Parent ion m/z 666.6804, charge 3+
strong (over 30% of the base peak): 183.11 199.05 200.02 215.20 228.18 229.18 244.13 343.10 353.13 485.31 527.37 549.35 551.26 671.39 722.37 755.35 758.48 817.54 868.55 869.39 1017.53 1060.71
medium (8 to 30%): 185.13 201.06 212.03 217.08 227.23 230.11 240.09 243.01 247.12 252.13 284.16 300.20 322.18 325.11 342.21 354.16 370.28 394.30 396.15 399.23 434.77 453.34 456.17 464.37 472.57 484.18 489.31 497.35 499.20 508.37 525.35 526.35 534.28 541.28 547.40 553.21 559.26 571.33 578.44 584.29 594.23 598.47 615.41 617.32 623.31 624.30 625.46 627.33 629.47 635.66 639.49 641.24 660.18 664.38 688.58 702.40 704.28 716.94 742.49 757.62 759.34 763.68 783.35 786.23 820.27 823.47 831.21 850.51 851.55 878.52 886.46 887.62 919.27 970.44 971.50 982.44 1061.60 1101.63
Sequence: NLDLAVLELMQSSVDNTK(+8), high
Error: -1.8 ppm
Intensity explained: 22%
Protein: DNA-dependent protein kinase catalytic subunit (PRKDC, P78527)
Measured neutral mass: 1997.019 Da
Residues the ladder does not order: N1-L2, L4-A5, V6-E8, N16-K18
Annotated peaks: {"228.18": "b2", "343.10": "b3", "370.28": "y3", "485.31": "y4", "527.37": "b5", "584.29": "y5", "664.38": "b12^2", "671.39": "y6", "757.62": "b14^2", "758.48": "y7", "759.34": "y7 iso1", "850.51": "b8-18", "868.55": "b8", "869.39": "b8 iso1", "886.46": "y8", "1017.53": "y9"}

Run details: Material from Homo sapiens was analysed. Proteins were proteolysed with trypsin. MS/MS on Orbitrap Ascend, fragmentation by HCD. Fragments were measured at unit resolution, so match them within 0.5 m/z.